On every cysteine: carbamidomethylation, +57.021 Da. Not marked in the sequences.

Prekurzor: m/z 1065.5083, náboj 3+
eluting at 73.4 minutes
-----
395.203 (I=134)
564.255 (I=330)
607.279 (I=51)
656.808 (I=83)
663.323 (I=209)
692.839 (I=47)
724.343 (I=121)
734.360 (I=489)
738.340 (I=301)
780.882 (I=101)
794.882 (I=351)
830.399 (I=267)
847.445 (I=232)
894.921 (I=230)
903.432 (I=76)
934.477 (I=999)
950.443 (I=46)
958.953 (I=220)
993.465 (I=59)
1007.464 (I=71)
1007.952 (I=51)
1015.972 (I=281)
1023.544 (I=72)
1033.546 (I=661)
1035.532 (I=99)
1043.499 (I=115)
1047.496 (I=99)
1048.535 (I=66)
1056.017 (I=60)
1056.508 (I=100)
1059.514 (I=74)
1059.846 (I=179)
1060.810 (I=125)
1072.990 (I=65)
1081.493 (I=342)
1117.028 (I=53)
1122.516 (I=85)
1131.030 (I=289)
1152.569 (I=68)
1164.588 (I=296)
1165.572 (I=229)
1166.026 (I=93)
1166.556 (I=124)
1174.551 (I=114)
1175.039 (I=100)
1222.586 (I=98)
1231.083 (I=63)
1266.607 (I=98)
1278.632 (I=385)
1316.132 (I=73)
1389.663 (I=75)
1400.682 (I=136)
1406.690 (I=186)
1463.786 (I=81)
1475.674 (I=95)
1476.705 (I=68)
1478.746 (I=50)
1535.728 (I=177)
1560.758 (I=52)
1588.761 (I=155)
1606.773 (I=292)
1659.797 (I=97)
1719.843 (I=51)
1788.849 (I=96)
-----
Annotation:
- y(5), 564.255
- y(6), 663.323
- y(7), 734.360
- y(8), 847.445
- y(9), 934.477
- y(10), 1033.546
- y(11), 1164.588
- y(12), 1278.632
- y(13), 1406.690
- y(14), 1535.728
- y(15), 1606.773
- y(16), 1719.843
- b(3), 395.203
- b(5), 607.279
- b(8), 1023.544
- b(9), 1152.569
- b(10)^2+, 656.808
- b(11), 1475.674
- b(11)^2+, 738.340
- b(12), 1588.761
- b(12)^2+, 794.882
- b(13), 1659.797
- b(13)^2+, 830.399
- b(14), 1788.849
- b(14)^2+, 894.921
- b(15)^2+, 958.953
- b(16)^2+, 1015.972
- b(17)^2+, 1081.493
- b(18)^2+, 1131.030
- b(19)^2+, 1174.551
- b(20)^2+, 1231.083
- b(21)^2+, 1266.607
- b(22)^2+, 1316.132
- y(13)-NH3, 1389.663
- b(15)-NH3^2+, 950.443
- b(16)-NH3^2+, 1007.464
- b(17)-NH3^2+, 1072.990
- b(18)-NH3^2+, 1122.516
- b(19)-NH3^2+, 1166.026
- b(20)-NH3^2+, 1222.586
- a(12), 1560.758
- parent-H2O^3+, 1059.514
- parent-NH3^3+, 1059.846
Peptide call: KEHPDRFIECYIAEQNMVSIAVGCATR
Certainty: 0.99
PTMs: only the fixed ones
Formula: C136H216N40O43S3
Calculated mass: 3193.5107 Da
Precursor error: -2.4 ppm
Share of listed intensity explained: 81%
Protein match: Transketolase (Tkt, P40142)
Protein's organism: Mus musculus
Measured neutral mass: 3193.503 Da
Residues whose order the peaks leave open: K1-H3, P4-D5, R6-I8, G23-R27

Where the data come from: The sample was obtained from Mus musculus. Jejunum enterocyte lysates (Triton X-100/NP40); lactose-agarose pull-down with on-bead trypsin/LysC digestion, or Gal3-His Ni-NTA pull-down, SDS-PAGE band, in-gel digestion, StageTip desalting; nanoLC-MS/MS on Q Exactive HF-X or Orbitrap Fusion. Sample conditions: strain: C57BL/6; material: jejunum enterocytes. Proteolysis: trypsin. Fragmentation by HCD.